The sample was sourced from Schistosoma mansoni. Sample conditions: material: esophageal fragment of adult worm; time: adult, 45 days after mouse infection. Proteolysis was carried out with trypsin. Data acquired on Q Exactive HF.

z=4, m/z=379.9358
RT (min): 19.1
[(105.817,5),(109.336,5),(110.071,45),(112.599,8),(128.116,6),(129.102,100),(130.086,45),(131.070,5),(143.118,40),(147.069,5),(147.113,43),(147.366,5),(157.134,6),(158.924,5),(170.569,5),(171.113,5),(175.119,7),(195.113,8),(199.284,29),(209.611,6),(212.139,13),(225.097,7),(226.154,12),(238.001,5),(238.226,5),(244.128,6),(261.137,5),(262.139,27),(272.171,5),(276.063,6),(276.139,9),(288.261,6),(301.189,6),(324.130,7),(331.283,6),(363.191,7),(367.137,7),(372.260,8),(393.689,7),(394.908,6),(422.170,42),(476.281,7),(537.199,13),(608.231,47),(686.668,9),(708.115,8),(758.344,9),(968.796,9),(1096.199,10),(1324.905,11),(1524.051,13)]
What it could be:
#1 M[Oxidation]KKPSHAIADC[Carbamidomethyl]DK - almost certain, 99%
Modifications: oxidation on M1 and carbamidomethylation on C11 | Elemental formula: C62H105N19O21S2 | Precursor mass error: -2.2 ppm | Cleavages seen: 7 of 12 | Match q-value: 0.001 | Protein's organism: Schistosoma mansoni | Precursor neutral mass: 1515.714 Da | Order not fixed by the main ion series: M1-K2, K3-H6, A7-I8
Matched peaks: 110.071 [immonium H] | 129.102 [y1-H2O] | 130.086 [y1-NH3] | 147.113 [y1] | 212.139 [b2-CH4SO] | 244.128 [y2-H2O] | 262.139 [y2] | 276.139 [b2] | 363.191 [b6 2+] | 422.170 [y3] | 537.199 [y4] | 608.231 [y5]